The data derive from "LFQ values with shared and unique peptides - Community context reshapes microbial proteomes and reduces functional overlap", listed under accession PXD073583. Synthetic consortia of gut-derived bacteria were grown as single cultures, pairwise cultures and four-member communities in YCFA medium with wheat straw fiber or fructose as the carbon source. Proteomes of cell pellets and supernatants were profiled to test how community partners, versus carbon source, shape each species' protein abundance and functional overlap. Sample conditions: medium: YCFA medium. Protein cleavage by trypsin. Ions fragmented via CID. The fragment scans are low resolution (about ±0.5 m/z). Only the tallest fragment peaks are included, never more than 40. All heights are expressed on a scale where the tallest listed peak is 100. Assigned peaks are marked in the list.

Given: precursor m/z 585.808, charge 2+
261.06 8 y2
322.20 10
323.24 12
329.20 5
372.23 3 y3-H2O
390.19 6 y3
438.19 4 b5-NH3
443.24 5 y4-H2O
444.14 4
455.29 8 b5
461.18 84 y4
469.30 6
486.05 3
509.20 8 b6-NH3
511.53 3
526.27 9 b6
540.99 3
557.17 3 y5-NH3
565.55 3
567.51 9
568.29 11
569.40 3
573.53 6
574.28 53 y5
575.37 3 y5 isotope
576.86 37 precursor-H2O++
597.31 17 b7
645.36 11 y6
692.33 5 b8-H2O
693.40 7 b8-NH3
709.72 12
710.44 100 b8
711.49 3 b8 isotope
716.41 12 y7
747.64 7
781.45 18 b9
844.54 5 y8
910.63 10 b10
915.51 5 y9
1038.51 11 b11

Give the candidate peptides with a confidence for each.
LAAAQAAIAEQN (99%)

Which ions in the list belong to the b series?
b5, b6, b7, b8, b9, b10 and b11.